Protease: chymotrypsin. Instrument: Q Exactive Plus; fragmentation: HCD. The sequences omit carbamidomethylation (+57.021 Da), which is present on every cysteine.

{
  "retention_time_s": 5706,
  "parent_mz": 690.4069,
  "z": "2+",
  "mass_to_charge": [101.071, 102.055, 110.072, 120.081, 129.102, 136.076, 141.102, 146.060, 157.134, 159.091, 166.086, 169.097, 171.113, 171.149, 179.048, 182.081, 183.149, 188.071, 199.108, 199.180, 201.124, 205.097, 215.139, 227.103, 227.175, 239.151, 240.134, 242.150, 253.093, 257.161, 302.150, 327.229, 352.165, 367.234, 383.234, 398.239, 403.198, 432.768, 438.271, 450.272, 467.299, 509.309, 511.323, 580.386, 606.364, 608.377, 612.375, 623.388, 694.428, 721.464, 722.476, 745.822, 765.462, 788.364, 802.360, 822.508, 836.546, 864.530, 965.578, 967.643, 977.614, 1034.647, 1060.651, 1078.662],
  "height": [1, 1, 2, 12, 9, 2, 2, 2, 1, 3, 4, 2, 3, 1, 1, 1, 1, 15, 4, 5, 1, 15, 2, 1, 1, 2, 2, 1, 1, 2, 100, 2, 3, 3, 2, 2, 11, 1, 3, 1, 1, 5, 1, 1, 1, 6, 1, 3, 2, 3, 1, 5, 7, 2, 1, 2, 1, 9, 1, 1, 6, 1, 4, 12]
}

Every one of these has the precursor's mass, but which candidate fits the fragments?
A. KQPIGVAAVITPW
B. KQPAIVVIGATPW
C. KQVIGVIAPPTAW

Answer: A
In terms of matched b and y ions, the counts are 13 for A, 6 for B and 2 for C.

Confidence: 0.99
Assigned peaks: 205.097 y1; 302.150 y2; 403.198 y3; 257.161 b2; 467.299 b4; 623.388 b6; 694.428 b7; 765.462 b8; 383.234 b8^2; 864.530 b9; 432.768 b9^2; 977.614 b10; 1078.662 b11; 239.151 b2-H2O; 240.134 b2-NH3; 450.272 b4-NH3; 606.364 b6-NH3; 1060.651 b11-H2O; 171.113 int. IG; 199.108 int. TP; 215.139 int. IT; 242.150 int. VAA; 367.234 int. PIGV; 438.271 int. PIGVA; 509.309 int. PIGVAA; 101.071 immonium Q; 159.091 immonium W